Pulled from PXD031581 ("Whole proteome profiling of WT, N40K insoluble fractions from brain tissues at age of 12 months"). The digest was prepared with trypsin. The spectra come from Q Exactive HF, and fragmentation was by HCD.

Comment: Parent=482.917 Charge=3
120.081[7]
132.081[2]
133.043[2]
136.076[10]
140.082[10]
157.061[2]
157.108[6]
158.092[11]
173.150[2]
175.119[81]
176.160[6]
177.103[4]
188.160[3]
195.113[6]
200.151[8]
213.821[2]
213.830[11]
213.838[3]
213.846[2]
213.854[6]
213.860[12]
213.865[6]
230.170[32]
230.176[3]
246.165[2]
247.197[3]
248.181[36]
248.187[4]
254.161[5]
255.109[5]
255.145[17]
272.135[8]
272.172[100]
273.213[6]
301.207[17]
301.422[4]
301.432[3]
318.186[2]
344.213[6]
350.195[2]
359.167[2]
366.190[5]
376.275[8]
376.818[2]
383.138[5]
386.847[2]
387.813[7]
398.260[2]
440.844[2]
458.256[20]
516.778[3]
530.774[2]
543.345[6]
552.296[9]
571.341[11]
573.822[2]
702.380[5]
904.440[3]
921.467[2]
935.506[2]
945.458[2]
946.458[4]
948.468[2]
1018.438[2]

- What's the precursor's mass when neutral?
  1445.729 Da, obtained as 3 × (m/z − 1.00728).

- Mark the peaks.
  y1-H2O 157.108
y1-NH3 158.092
y1 175.119
tag ion 230.170
y2-H2O 254.161
y2-NH3 255.145
internal-DR 272.135
y2 272.172
b1 344.213
internal-SDR 359.167
b2 458.256
b7++ 530.774
a3 543.345
b3 571.341
b4 702.380
b6 904.440

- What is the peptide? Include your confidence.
  1) (+229.16)-NNLMSDRDPR 99%